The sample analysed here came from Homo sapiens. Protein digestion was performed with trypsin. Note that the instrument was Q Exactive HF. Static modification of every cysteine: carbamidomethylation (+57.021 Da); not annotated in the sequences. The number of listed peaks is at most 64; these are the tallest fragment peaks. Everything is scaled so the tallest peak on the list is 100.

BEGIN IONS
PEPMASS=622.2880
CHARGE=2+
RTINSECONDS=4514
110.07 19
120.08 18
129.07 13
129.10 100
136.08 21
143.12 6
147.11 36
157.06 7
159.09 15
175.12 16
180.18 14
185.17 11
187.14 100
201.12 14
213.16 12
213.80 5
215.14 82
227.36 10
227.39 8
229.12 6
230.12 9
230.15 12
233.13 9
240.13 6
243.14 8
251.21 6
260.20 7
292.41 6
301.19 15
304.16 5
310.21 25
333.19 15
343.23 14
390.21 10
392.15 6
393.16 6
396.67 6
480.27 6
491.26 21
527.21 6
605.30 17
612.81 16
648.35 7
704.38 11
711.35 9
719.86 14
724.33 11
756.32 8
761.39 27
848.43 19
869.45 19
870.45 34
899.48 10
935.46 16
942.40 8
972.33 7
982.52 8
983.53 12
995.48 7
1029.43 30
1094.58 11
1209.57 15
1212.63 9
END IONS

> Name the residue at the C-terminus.
Residue: lysine (K).

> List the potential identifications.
{"TLSSMEDFWK": "near certain, 99%"}

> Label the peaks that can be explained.
120.08	imm F
129.10	y1-H2O
147.11	y1
159.09	imm W
187.14	a2
215.14	b2
333.19	y2
724.33	y5
942.40	y7
1029.43	y8

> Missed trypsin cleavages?
No site was missed.

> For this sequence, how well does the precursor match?
Calc. m/z 622.2868, error +1.9 ppm.

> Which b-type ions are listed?
b2.